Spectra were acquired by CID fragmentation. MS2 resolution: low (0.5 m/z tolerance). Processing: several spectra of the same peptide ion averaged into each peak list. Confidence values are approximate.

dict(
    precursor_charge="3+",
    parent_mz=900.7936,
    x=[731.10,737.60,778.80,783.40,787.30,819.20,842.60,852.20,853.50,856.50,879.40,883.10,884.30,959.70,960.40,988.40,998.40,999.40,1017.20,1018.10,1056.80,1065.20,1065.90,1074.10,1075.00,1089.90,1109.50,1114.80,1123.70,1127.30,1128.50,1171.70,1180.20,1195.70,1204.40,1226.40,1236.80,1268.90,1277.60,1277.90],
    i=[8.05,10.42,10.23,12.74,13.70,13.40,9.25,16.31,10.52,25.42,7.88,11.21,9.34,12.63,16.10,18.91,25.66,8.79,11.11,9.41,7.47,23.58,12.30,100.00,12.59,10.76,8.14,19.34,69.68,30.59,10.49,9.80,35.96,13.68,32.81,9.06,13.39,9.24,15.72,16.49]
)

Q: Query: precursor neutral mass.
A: From (m/z − 1.00728) × 3 we get 2699.359 Da.

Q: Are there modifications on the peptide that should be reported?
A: Yes. Modification entry: oxidation on M21.

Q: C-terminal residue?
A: Lysine (K)

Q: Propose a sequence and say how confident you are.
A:
* IDILVNNGGVAHASLVENTNM(ox)DIFK	99%

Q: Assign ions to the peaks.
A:
1074.10: y20++
1123.70: y21++
1180.20: y22++
1204.40: b23++
1127.30: y9
998.40: y8
1277.90: b24++
852.20: b17++
960.40: y18++
787.30: b16++ or y22+++
1236.80: y23++
783.40: y6
959.70: b19++
1089.90: b21++
853.50: y15++
1128.50: y9 isotope
1226.40: y10
999.40: y8 isotope
1109.50: y9-H2O
879.40: b9-NH3

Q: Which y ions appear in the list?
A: y6, y8, y9, y10, y15, y18, y20, y21, y22 and y23.